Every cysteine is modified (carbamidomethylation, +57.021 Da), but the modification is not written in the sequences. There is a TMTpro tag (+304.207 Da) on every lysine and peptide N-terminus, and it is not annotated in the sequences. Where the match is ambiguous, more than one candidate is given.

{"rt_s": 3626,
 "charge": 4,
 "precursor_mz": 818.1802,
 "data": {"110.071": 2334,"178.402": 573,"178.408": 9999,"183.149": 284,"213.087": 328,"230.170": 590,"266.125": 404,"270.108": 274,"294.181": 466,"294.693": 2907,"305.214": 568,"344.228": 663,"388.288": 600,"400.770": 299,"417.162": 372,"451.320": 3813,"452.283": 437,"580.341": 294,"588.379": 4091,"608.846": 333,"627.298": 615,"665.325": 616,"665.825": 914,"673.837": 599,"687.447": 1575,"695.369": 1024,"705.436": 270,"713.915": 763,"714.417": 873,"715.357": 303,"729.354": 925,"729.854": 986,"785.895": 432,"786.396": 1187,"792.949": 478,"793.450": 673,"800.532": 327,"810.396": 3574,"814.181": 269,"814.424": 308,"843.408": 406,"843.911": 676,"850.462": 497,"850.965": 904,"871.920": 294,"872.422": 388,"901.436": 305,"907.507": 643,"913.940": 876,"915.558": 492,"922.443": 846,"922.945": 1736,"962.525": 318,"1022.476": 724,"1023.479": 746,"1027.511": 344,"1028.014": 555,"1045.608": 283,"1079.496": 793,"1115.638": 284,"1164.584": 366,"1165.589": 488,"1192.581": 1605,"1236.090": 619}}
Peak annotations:
110.071	imm. H
213.087	int(DP)
266.125	int(HQ)
270.108	int(PDG)
294.693	y2++
305.214	tag ion
344.228	y3++
400.770	y4++
417.162	int(TAED)
451.320	y1+
452.283	b1+
580.341	b2+
588.379	y2+
608.846	y8++
627.298	int(PLTAED)
665.325	b9++
665.825	b9++ 13C
687.447	y3+
695.369	b3+
713.915	y10++
714.417	y10++ 13C
729.354	b10++
729.854	b10++ 13C
785.895	b11++
792.949	y12++
793.450	y12++ 13C
800.532	y4+
810.396	b4+
843.408	b12++
843.911	b12++ 13C
850.462	y13++
850.965	y13++ 13C
871.920	b13++
872.422	b13++ 13C
915.558	y5+
922.443	b14++
922.945	b14++ 13C
962.525	y15-NH3++
1022.476	b6+
1023.479	b6+ 13C
1027.511	b16++
1028.014	b16++ 13C
1079.496	b7+
1115.638	y7+
1164.584	a8+
1165.589	a8+ 13C
1192.581	b8+
Peptide call: FQDDPDGLHQLDGTPLTAEDIVHK [firm]
Modifications: only the fixed ones
Theoretical neutral mass: 3268.6861 Da
Precursor mass error: +1.7 ppm
Protein match: Secretogranin-3 (SCG3, Q8WXD2)
Position in protein: 131-154
Organism: Homo sapiens
Stretches of unproven order: P5-D6, P15-L16, A18-E19

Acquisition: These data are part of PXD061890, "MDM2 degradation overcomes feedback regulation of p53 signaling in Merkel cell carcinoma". The sample is from Homo sapiens. The protease used was trypsin. MS/MS on Orbitrap Fusion Lumos, fragmentation by HCD.